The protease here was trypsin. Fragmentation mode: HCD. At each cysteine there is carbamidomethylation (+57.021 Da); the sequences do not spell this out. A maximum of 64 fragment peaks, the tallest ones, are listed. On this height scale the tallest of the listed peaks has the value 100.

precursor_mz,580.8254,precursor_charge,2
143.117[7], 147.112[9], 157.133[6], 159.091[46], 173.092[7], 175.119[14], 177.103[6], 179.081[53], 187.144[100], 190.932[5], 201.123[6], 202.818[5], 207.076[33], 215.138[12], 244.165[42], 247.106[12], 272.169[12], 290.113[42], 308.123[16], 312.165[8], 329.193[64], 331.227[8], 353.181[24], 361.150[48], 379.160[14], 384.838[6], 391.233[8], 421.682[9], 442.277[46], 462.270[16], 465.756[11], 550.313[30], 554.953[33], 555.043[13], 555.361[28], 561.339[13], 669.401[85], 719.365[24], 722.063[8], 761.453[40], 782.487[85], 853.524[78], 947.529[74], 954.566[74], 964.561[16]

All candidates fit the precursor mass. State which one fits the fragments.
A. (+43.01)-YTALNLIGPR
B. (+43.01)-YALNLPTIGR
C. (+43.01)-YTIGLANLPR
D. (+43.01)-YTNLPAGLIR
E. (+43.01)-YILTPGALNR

Option A, (+43.01)-YTALNLIGPR.

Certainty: almost certain, 99%
Peak assignments: 173.092 = int TA, 175.119 = y1, 179.081 = a1, 207.076 = b1, 272.169 = y2, 290.113 = b2-H2O, 308.123 = b2, 312.165 = y3-NH3, 329.193 = y3, 361.150 = b3-H2O, 379.160 = b3, 442.277 = y4, 555.361 = y5, 669.401 = y6, 719.365 = b6, 782.487 = y7, 853.524 = y8, 954.566 = y9